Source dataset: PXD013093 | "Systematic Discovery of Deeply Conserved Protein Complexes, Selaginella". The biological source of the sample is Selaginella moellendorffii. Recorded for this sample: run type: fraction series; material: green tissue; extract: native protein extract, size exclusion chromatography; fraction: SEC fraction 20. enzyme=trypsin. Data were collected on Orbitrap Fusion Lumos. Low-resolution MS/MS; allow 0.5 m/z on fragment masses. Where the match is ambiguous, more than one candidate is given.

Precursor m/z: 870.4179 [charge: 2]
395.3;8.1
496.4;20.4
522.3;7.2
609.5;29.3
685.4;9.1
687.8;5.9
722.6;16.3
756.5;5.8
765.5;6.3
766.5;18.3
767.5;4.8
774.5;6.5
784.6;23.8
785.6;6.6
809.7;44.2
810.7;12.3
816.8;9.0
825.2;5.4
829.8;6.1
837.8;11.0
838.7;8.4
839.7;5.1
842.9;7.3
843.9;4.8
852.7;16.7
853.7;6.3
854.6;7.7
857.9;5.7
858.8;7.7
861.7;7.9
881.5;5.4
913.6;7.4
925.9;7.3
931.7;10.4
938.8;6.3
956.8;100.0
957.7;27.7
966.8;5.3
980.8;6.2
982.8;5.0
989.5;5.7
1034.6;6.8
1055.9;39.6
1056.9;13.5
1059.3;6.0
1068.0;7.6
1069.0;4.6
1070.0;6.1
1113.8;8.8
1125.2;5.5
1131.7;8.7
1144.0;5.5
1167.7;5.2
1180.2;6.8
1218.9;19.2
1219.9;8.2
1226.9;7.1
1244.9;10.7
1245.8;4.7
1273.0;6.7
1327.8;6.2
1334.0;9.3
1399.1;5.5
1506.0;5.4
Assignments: [(395.3, "y(3)+"), (496.4, "y(4)+"), (609.5, "y(5)+"), (722.6, "y(6)+"), (809.7, "y(7)+"), (956.8, "y(8)+"), (1055.9, "y(9)+"), (1218.9, "y(10)+"), (1334.0, "y(11)+"), (1506.0, "y(13)+"), (522.3, "b(5)+"), (685.4, "b(6)+"), (784.6, "b(7)+"), (931.7, "b(8)+"), (1131.7, "b(10)+"), (1244.9, "b(11)+"), (938.8, "y(8)-H2O+"), (766.5, "b(7)-H2O+"), (913.6, "b(8)-H2O+"), (1113.8, "b(10)-H2O+"), (1226.9, "b(11)-H2O+"), (1327.8, "b(12)-H2O+"), (756.5, "a(7)+"), (861.7, "parent-H2O++"), (785.6, "b(7)+ isotope"), (810.7, "y(7)+ isotope"), (957.7, "y(8)+ isotope"), (1056.9, "y(9)+ isotope"), (1219.9, "y(10)+ isotope"), (1245.8, "b(11)+ isotope")]
First choice: FSGDDYVFSLLTGYR
How sure: secure, 99%
Mods: none | Theoretical neutral mass: 1738.8203 Da | Mass error: +0.6 ppm | Share of listed intensity explained: 69% | Order not shown by the fragments: F1-S2, G3-D4, G13-R15